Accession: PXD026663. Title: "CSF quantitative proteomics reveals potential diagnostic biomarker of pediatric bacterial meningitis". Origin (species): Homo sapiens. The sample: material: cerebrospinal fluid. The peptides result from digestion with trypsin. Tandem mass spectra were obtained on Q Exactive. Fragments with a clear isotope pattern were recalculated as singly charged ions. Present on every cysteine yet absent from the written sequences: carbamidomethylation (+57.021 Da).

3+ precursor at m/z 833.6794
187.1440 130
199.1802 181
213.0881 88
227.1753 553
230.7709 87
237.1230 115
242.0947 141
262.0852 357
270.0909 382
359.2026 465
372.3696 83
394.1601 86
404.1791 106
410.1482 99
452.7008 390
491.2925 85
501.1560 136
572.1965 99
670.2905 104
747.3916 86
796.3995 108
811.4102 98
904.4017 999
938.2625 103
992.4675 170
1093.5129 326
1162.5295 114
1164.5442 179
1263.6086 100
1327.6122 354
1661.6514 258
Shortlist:
* QFHHM(+15.99)CYWELM(+15.99)WCFTYK, probability 0.55
* something else, probability 0.45
Peak identities:
| m/z | ion |
|---|---|
| 452.7008 | y6++ |
| 904.4017 | y6 |
| 1164.5442 | y8 |